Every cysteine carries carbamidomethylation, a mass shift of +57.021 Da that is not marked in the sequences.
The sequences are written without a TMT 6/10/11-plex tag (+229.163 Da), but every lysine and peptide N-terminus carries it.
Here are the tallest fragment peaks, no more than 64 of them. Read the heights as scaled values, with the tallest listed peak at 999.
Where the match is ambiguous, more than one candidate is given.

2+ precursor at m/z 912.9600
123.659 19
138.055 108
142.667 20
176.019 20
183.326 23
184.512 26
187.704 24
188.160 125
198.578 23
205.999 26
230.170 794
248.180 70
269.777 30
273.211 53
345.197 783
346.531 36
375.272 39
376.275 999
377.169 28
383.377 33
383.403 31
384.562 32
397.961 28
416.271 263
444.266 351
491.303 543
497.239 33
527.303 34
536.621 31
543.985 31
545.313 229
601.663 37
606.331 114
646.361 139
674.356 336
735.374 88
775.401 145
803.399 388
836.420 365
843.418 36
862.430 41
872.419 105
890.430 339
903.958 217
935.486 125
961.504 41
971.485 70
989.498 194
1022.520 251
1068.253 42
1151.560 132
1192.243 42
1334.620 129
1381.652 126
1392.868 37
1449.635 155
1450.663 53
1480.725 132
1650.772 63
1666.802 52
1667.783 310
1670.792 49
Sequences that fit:
1) DVTEESVTEDDK (99%)
Modified residues: only the fixed ones
Elemental formula: C70[13C]8H127N15[15N]2O32
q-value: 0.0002
Source protein: Overexpressed in colon carcinoma 1 protein (OCC1, Q8TAD7)
Location: 23-34
Protein's organism: Homo sapiens
Precursor neutral mass: 1823.905 Da
Order not fixed by the main ion series: none
Fragment matches: {"whole tag": 230.170, "b1": 345.197, "y1": 376.275, "a2": 416.271, "b2": 444.266, "y2": 491.303, "b3-H2O": 527.303, "b3": 545.313, "y3": 606.331, "a4": 646.361, "b4": 674.356, "y4": 735.374, "a5": 775.401, "b5": 803.399, "y5": 836.420, "a6": 862.430, "b6-H2O": 872.419, "b6": 890.430, "precursor-H2O++": 903.958, "y6": 935.486, "a7": 961.504, "b7-H2O": 971.485, "b7": 989.498, "y7": 1022.520, "y8": 1151.560, "b10": 1334.620, "y10": 1381.652, "b11": 1449.635, "y11": 1480.725}

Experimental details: The analysed material came from Homo sapiens. Experimental condition: material: lung tissue; clinical group: never-smoker lung adenocarcinoma without EGFR or ALK alteration; extract: tryptic peptides, high-pH reversed-phase fraction, global proteome; fraction: 21. Protein digestion was performed with trypsin. Mass spectrometer Q Exactive, fragmentation HCD.